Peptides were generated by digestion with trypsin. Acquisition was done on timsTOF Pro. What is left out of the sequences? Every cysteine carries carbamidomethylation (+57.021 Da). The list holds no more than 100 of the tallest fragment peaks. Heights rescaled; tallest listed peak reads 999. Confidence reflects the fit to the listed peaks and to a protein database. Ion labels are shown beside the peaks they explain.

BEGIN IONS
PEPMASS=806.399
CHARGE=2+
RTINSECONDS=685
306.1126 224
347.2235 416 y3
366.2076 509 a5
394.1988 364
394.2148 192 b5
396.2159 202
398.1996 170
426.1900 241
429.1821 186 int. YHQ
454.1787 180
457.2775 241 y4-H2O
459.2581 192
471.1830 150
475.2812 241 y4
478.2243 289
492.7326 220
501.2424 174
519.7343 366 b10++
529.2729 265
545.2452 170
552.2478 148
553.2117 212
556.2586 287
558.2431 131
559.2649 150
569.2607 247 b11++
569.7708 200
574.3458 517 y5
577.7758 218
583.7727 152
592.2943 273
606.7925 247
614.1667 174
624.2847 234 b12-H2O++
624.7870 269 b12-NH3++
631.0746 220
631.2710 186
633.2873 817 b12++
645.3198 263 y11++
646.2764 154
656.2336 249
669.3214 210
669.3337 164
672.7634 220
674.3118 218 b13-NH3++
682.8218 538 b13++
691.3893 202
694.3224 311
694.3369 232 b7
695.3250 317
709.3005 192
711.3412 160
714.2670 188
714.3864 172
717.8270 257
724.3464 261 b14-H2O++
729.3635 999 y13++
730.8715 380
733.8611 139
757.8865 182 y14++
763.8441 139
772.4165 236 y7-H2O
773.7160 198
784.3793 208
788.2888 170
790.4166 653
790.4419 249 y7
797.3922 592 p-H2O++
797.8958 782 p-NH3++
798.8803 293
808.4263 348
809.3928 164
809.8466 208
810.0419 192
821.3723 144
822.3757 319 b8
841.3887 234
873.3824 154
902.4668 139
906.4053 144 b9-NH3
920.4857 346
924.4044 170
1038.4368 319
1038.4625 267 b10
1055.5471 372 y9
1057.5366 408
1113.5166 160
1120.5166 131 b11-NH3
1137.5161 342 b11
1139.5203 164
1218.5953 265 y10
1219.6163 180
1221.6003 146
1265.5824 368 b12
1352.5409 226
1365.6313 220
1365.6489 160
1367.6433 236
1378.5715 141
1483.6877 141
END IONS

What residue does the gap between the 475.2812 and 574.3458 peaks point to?
For a gap of 99.0646, the match is valine (V), with residue mass 99.0684.

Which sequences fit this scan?
PGPAAYHQTDVQVTK, secure, 99%

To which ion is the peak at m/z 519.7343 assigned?
m/z 519.7343 is identified as b10++, representing the first 10 residues (PGPAAYHQTD), charge 2+.

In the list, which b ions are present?
b5, b7, b8, b10, b11, b12 and b13.